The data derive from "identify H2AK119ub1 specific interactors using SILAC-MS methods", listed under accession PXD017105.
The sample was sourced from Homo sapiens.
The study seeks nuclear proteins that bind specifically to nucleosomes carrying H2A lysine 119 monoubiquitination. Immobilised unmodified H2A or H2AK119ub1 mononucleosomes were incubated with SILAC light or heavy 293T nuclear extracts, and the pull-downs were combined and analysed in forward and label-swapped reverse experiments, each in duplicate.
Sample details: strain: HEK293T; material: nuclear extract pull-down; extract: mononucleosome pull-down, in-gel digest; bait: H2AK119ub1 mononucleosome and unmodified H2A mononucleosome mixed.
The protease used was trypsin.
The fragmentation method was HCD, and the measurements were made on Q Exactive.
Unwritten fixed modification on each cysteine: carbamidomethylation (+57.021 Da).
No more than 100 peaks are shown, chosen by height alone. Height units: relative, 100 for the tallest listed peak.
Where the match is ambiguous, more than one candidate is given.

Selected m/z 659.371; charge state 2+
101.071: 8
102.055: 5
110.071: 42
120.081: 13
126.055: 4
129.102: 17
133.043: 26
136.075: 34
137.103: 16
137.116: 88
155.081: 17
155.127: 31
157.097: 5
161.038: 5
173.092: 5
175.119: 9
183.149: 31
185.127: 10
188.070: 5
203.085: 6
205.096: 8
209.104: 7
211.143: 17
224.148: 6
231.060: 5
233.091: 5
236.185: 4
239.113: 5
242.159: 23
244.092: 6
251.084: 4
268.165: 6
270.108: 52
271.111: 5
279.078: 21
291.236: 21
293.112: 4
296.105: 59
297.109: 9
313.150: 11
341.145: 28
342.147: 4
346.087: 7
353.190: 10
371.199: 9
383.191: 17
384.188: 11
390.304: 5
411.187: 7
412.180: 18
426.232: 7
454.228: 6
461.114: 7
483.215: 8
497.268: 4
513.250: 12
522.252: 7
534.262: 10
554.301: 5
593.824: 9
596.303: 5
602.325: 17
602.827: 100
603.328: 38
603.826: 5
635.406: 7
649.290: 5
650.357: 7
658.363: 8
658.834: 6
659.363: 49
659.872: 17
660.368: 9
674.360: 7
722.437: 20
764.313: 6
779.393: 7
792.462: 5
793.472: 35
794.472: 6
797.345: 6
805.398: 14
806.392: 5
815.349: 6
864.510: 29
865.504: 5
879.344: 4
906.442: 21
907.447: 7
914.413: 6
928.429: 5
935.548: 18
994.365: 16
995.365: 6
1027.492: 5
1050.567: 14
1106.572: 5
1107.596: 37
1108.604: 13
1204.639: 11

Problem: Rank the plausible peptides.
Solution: LPGDAAASSSAVK(+8)K(+8), 0.99

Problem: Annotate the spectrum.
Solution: 602.827 -> y13++, 137.116 -> y1-H2O+, 270.108 -> int PGD, 603.328 -> y13++ isotope, 1107.596 -> y12+, 793.472 -> y8+, 155.127 -> y1+, 183.149 -> a2+, 864.510 -> y9+, 341.145 -> int PGDA, 291.236 -> y2+, 722.437 -> y7+, 935.548 -> y10+, 412.180 -> int PGDAA, 211.143 -> b2+, 383.191 -> b4+, 1050.567 -> y11+, 1108.604 -> y12+ isotope, 1204.639 -> y13+, 593.824 -> y13-H2O++, 483.215 -> int PGDAAA, 426.232 -> a5+, 635.406 -> y6+, 454.228 -> b5+, 794.472 -> y8+ isotope, 244.092 -> int GDA, 268.165 -> b3+, 390.304 -> y3+, 596.303 -> b7+, 603.826 -> y13++ 2nd isotope, 271.111 -> int PGD isotope, 554.301 -> y12++, 928.429 -> b11+, 342.147 -> int PGDA isotope

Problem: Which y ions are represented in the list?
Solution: y1, y2, y3, y6, y7, y8, y9, y10, y11, y12 and y13.

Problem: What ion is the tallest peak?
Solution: The identity of the m/z 602.827 peak is y13++: the last 13 residues (PGDAAASSSAVKK), charge 2+.

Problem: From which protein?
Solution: RNA polymerase I-specific transcription initiation factor RRN3 (RRN3, Q9NYV6), residues 10 to 23.

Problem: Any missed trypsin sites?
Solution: The peptide contains none.